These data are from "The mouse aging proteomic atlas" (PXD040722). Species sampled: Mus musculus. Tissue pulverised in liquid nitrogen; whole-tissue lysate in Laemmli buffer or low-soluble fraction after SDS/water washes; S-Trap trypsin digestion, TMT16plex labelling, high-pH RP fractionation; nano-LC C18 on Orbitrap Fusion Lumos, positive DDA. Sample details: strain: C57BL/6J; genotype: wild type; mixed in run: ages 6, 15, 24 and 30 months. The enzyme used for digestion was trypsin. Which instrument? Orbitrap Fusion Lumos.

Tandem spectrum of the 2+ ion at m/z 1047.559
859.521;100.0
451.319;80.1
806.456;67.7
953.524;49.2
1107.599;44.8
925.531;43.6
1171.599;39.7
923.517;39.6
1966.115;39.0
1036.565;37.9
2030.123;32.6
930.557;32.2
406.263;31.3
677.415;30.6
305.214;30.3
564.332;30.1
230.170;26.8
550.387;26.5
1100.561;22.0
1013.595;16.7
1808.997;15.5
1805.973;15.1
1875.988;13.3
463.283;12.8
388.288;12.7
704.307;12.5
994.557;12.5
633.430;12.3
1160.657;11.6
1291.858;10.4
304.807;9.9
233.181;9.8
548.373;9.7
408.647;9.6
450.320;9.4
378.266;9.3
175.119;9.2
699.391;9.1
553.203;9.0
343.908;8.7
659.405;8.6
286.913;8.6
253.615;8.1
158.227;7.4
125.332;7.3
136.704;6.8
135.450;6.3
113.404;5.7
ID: [TMTpro]-TGTLEFM[Oxidation]APEM[Oxidation]VK[TMTpro]
Reliability: near certain
Also possible: none
Bonds covered: 10 of 12; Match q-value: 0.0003; Protein: Striated muscle-specific serine/threonine-protein kinase (Speg, Q62407); Protein's organism: Mus musculus; Precursor neutral mass: 2093.103 Da
Ion assignments:
intact tag: 305.214
a1: 378.266
b1: 406.263
y1: 451.319
b2: 463.283
y2: 550.387
b3: 564.332
b4-H2O: 659.405
b4: 677.415
b5: 806.456
y5-CH4SO: 859.521
y5: 923.517
a6: 925.531
y6-CH4SO: 930.557
b6: 953.524
y6: 994.557
b7-CH4SO: 1036.565
b7: 1100.561
b8-CH4SO: 1107.599
b8: 1171.599